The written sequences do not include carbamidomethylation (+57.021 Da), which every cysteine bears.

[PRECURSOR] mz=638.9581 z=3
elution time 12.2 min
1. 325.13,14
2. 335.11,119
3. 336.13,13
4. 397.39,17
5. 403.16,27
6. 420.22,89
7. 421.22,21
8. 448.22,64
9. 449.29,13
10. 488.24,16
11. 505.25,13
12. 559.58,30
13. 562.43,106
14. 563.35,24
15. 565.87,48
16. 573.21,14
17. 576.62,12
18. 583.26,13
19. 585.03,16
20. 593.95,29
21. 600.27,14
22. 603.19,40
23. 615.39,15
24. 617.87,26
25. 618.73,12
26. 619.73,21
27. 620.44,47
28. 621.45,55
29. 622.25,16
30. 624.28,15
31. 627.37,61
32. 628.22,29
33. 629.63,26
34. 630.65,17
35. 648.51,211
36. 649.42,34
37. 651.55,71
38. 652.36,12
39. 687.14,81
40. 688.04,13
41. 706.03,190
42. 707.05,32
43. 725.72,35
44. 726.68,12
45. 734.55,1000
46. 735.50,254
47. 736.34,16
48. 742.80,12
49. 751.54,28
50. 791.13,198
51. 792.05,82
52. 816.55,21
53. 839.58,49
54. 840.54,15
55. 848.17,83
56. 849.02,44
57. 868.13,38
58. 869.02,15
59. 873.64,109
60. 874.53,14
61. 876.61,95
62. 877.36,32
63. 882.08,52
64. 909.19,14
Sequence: YGNLGDGDSQDRYTPTR, confident
Modified residues: none; Calculated mass: 1913.8504 Da; Precursor error: +1.1 ppm; Cleavages seen: 8 of 16; Precursor neutral mass: 1913.852 Da; Order not shown by the fragments: S9-R17
Fragment matches: {"y(9)^2": 562.43, "y(10)^2": 619.73, "y(11)^2": 648.51, "y(12)^2": 706.03, "y(13)^2": 734.55, "y(14)^2": 791.13, "y(15)^2": 848.17, "y(16)^2": 876.61, "b(3)": 335.11, "b(4)": 448.22, "b(6)-NH3": 603.19, "a(4)": 420.22, "b(4) M+1": 449.29}

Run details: The sample comes from Chlamydomonas reinhardtii. The protease here was trypsin. The instrument in this experiment was LTQ Orbitrap; ions were fragmented by CID. Fragment tolerance: 0.5 m/z.